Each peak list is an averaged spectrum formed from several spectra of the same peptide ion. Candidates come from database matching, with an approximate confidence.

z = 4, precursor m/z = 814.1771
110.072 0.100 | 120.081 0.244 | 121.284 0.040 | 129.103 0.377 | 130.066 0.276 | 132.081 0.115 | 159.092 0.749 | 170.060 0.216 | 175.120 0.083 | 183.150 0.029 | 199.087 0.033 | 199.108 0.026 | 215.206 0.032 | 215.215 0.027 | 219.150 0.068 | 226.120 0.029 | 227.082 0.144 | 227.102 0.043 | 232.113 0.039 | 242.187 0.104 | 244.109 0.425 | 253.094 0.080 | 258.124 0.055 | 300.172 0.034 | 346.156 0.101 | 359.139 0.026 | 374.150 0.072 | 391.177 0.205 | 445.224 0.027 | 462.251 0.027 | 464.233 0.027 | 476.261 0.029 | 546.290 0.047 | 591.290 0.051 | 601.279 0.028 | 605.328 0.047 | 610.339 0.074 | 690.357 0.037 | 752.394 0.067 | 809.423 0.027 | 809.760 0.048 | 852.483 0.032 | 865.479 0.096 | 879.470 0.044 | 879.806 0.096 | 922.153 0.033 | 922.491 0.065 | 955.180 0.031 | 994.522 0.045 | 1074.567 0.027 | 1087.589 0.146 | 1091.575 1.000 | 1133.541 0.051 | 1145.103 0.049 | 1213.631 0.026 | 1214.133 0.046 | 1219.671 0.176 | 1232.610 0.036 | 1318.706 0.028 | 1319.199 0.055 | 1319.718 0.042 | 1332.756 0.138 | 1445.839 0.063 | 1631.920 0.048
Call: WGFVGAPLHDPC[Carbamidomethyl]TIAWLLKPELFTS[Methyl]VER - very strong
Modified residues: carbamidomethylation on C12 and methylation on S25
Molecular formula: C154H229N37O39S
Explained intensity: 71%
Bond coverage: 17 of 27
Order not fixed by the main ion series: W1-G2, G5-A6, P7-L8, P11-A15, T24-E27
Assignments: imm(H) at 110.07 | imm(F) at 120.08 | imm(W) at 159.09 | y1 at 175.12 | int PE-CO at 199.11 | int GAP at 226.12 | int PE at 227.10 | int LK at 242.19 | b2 at 244.11 | int HD at 253.09 | int AW at 258.12 | int WL at 300.17 | int PC[Carbamidomethyl]T at 359.14 | b3 at 391.18 | y9^2+ at 546.29 | y5 at 605.33 | y10^2+ at 610.34 | y6 at 752.39 | y20^3+ at 809.42 | y20^3+ isotope at 809.76 | y7 at 865.48 | y22^3+ at 879.47 | y22^3+ isotope at 879.81 | y24^3+ at 922.15 | y24^3+ isotope at 922.49 | y25^3+ at 955.18 | y8 at 994.52 | y18^2+ at 1087.59 | y9 at 1091.58 | y19^2+ at 1145.10 | y20^2+ at 1213.63 | y20^2+ isotope at 1214.13 | y10 at 1219.67 | y22^2+ at 1318.71 | y22^2+ isotope at 1319.20 | y22^2+ 2nd isotope at 1319.72 | y11 at 1332.76 | y12 at 1445.84 | y13 at 1631.92

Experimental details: Sample species: Escherichia coli. Fragmentation mode: HCD.